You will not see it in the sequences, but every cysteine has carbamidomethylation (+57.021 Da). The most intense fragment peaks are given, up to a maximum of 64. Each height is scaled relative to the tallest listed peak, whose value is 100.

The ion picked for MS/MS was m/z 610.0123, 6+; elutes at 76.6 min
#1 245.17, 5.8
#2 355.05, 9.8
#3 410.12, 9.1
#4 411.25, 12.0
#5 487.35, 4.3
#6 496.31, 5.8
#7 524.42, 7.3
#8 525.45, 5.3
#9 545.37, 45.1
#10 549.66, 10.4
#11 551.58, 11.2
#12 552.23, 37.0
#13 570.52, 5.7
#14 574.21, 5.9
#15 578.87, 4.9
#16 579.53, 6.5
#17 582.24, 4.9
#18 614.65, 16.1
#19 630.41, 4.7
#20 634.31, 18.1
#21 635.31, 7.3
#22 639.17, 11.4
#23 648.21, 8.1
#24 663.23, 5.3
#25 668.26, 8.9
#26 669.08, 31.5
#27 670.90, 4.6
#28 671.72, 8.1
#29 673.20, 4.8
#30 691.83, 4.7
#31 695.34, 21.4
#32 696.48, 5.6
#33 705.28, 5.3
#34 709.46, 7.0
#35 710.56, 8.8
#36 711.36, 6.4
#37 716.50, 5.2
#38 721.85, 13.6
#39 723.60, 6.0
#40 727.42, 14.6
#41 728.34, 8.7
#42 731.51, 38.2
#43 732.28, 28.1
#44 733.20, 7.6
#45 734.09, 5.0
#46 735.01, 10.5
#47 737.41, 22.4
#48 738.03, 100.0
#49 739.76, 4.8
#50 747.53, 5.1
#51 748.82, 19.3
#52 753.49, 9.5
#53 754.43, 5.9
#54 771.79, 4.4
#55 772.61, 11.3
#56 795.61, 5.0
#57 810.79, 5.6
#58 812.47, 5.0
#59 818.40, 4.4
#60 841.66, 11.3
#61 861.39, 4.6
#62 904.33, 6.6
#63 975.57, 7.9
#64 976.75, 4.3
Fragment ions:
  634.31 y5+
  747.53 y6+
  818.40 y7+
  614.65 y11++
  727.42 y13++
  411.25 b4+
  709.46 b7+
  731.51 b14++
  735.01 b21+++
  772.61 b22+++
  635.31 y5+ isotope
Rank 1: NAPKNALPAERIADQKAVDAKLLPAIKAIPNM[Oxidation]KE (90%)
Modifications: oxidation on M32
Molecular formula: C161H276N46O48S
Monoisotopic mass: 3654.0291 Da
Matched intensity: 19%
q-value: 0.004
Measured neutral mass: 3654.030 Da
Residues whose order the peaks leave open: N1-K4, N5-L7, P8-D14, Q15-K21, P24-K27, P30-E34

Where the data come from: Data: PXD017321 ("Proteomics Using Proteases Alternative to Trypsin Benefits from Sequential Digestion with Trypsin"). The sample was prepared from Schizosaccharomyces pombe OY26. Recorded for this sample: strain: oy26; material: whole cell lysate; extract: in-gel digest with GluC. Proteolysis: Glu-C. Note that the data were acquired on LTQ Orbitrap Elite with CID fragmentation. Fragments were measured at unit resolution, so match them within 0.5 m/z.